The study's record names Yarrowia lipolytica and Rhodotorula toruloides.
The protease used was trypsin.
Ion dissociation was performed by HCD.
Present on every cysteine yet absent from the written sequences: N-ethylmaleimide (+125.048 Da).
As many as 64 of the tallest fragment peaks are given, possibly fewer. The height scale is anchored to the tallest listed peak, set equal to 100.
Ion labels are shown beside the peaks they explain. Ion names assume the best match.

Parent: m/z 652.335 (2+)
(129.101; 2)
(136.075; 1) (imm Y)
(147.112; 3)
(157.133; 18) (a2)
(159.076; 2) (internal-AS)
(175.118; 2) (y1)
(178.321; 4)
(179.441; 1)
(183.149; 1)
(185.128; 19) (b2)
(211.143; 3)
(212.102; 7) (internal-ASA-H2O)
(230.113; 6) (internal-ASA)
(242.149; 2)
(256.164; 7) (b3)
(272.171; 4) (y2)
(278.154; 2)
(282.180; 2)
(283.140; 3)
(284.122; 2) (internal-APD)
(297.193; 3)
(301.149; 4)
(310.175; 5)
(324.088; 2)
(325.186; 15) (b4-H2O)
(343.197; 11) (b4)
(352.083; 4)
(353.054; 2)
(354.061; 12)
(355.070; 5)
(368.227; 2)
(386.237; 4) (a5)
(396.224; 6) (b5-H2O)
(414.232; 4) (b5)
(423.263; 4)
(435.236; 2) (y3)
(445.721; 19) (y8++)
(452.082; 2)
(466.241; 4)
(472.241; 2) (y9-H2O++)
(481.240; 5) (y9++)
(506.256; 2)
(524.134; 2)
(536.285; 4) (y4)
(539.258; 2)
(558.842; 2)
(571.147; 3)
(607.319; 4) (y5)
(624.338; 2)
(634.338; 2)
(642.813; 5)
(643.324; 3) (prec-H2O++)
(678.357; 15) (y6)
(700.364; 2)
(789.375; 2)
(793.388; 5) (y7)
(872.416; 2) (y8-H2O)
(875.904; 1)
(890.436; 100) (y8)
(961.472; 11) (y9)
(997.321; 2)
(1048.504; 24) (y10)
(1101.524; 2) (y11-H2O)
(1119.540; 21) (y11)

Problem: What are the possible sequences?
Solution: ALASAPDAATYPR
ID confidence: near certain
Close rivals: none

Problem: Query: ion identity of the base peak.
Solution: m/z 890.436 is due to y8, that is, the last 8 residues (PDAATYPR), charge 1+.

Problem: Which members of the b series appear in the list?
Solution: b2, b3, b4 and b5.

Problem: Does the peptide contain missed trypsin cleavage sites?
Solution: None were missed.